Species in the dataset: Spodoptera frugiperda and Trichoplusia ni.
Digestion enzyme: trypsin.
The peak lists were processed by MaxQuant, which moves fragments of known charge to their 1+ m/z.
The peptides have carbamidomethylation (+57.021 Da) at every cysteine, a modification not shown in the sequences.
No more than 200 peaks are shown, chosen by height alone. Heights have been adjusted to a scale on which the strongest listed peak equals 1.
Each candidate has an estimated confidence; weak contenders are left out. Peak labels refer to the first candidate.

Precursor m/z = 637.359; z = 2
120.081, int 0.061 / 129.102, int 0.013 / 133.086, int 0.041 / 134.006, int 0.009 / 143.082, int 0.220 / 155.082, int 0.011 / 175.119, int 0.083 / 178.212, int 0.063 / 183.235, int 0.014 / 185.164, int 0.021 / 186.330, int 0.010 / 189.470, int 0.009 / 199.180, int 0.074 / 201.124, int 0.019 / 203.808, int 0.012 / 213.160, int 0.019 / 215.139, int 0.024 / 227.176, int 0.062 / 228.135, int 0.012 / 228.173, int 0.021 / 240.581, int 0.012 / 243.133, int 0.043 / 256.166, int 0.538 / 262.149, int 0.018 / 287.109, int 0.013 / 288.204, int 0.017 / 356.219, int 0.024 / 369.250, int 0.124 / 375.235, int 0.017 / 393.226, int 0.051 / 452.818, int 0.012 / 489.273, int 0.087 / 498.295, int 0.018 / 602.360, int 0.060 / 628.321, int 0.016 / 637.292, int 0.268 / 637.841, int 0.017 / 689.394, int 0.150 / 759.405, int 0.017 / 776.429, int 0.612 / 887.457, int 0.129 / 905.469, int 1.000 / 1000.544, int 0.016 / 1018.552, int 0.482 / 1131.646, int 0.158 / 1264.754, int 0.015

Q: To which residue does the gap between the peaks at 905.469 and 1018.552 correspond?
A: A residue mass of 113.084, that of leucine or isoleucine (L/I), matches the observed gap of 113.083.

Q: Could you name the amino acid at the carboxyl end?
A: Residue: arginine (R).

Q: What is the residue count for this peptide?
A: 11 amino acid residues.

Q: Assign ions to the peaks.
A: 175.12 y1, 288.20 y2, 375.24 y3, 489.27 y4, 602.36 y5, 689.39 y6, 776.43 y7, 905.47 y8, 1018.55 y9, 1131.65 y10, 143.08 b1, 256.17 b2, 369.25 b3, 498.30 b4, 759.41 y7-NH3, 887.46 y8-H2O, 1000.54 y9-H2O, 228.17 a2, 199.18 internal LI-CO, 201.12 internal SI, 215.14 internal IE-CO, 227.18 internal LI, 228.14 internal IN, 243.13 internal IE, 356.22 internal LIE

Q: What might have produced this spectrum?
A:
- (+43.01)-VLIESSINSIR (fairly confident)

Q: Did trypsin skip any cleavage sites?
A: Zero.

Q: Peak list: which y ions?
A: y1, y2, y3, y4, y5, y6, y7, y8, y9 and y10.

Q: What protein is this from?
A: Actin-related protein 2/3 complex subunit 4 (LOC118274478, A0A2H1V4T4, Spodoptera frugiperda), residues 61 to 71; it is shared, with other genes numbering 1.

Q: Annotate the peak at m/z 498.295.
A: The peak at m/z 498.295 belongs to b4, i.e. the first 4 residues (VLIE), charge 1+.